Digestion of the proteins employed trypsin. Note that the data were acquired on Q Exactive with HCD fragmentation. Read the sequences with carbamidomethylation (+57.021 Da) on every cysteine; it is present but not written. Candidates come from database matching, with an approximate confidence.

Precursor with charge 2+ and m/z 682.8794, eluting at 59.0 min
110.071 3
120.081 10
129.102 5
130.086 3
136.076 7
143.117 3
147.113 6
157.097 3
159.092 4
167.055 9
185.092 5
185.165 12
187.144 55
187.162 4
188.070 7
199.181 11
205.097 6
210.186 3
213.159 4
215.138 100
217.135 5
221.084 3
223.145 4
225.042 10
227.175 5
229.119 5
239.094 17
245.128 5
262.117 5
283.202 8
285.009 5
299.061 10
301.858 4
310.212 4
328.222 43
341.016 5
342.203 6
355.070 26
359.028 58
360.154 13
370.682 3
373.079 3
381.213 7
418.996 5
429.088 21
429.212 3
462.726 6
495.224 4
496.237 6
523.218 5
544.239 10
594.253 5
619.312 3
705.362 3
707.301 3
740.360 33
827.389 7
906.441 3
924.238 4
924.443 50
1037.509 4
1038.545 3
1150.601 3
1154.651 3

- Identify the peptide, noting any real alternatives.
  TLLLPSPFDYAK
Match confidence: 0.99

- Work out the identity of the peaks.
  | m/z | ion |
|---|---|
| 120.081 | immonium F |
| 129.102 | y1-H2O |
| 130.086 | y1-NH3 |
| 136.076 | immonium Y |
| 147.113 | y1 |
| 157.097 | PS-CO internal |
| 185.092 | PS internal |
| 187.144 | a2 |
| 199.181 | LL-CO internal |
| 215.138 | b2 |
| 217.135 | PF-CO internal |
| 227.175 | LL internal |
| 245.128 | PF internal |
| 310.212 | b3-H2O |
| 328.222 | b3 |
| 360.154 | PFD internal |
| 370.682 | y6^2 |
| 381.213 | y3 |
| 429.212 | PSPF internal |
| 462.726 | y8^2 |
| 496.237 | y4 |
| 523.218 | PFDY internal |
| 544.239 | PSPFD internal |
| 594.253 | PFDYA internal |
| 707.301 | PSPFDY internal |
| 740.360 | y6 |
| 827.389 | y7 |
| 906.441 | y8-H2O |
| 924.443 | y8 |
| 1150.601 | y10 |

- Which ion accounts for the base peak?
  mz=215.138; ion=b2; description=the first 2 residues (TL), charge 1+

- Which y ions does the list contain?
  y1, y3, y4, y6, y7, y8 and y10.

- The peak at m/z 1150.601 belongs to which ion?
  The m/z 1150.601 peak is y10, meaning the last 10 residues (LLPSPFDYAK), charge 1+.

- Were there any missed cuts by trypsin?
  The peptide contains none.